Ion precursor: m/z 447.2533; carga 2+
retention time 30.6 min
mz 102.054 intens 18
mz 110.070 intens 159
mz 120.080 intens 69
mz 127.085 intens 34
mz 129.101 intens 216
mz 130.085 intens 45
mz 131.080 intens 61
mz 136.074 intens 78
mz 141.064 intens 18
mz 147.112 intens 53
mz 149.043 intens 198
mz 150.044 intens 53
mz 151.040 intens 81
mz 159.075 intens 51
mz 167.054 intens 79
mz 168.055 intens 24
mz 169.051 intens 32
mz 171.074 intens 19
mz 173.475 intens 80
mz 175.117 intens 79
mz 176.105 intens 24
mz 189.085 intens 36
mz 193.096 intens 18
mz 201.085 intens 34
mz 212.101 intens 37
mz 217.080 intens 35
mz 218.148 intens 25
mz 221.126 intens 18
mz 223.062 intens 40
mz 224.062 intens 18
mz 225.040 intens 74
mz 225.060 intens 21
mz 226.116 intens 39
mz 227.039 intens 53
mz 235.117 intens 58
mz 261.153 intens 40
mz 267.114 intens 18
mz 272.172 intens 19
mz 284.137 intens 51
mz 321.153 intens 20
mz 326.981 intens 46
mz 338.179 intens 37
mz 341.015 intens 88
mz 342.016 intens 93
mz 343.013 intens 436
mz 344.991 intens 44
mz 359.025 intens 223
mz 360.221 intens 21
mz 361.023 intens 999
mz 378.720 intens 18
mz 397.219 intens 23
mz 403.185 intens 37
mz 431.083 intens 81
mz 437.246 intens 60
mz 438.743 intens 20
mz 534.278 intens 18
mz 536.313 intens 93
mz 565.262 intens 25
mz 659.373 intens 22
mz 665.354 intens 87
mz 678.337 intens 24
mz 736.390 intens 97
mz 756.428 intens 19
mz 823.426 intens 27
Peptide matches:
1. HPWIVNK | 90%
Modified residues: none
Calculated monoisotopic mass: 892.4919 Da
Error: +0.1 ppm
Share of listed intensity explained: 14%
Backbone bonds with an ion: 5 of 6
Observed mass: 892.492 Da
Ion assignments: 147.112: y1, 261.153: y2, 360.221: y3, 756.428: y6, 378.720: y6++, 235.117: b2, 534.278: b4, 129.101: y1-H2O, 130.085: y1-NH3, 403.185: b3-H2O, 110.070: Imm-H
Looks chimeric with: ASAEVVYR, 2+, precursor 447.74. Ions: 159.075: b2, 175.117: y1, 338.179: y2, 437.246: y3, 536.313: y4, 665.354: y5, 736.390: y6, 823.426: y7

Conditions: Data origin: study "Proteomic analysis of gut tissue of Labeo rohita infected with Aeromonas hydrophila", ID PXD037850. Organism of origin: Labeo rohita. Digestion was done with trypsin. Peptides were fragmented with HCD and the spectra were recorded on Orbitrap Fusion.